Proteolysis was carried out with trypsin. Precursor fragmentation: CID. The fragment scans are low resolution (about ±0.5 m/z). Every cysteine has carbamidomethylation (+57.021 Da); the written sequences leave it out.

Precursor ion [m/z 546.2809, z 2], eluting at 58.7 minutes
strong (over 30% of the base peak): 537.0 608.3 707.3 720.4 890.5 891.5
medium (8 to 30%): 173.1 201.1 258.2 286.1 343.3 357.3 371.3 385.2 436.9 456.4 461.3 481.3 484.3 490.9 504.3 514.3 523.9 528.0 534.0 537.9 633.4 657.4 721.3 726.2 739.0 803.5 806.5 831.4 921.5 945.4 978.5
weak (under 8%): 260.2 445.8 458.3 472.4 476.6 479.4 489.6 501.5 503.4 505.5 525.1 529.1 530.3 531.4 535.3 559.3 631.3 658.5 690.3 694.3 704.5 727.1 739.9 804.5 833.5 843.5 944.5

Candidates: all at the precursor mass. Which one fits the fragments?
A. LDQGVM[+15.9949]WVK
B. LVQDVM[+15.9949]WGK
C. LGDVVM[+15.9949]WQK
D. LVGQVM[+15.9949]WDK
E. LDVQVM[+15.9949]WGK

C

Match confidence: 0.99
Fragment matches: 258.2 a3 or y2-NH3; 286.1 b3; 385.2 b4; 461.3 y3; 484.3 b5; 537.0 precursor-H2O++; 608.3 y4; 631.3 b6; 690.3 y5-NH3; 707.3 y5; 806.5 y6; 921.5 y7; 945.4 b8; 978.5 y8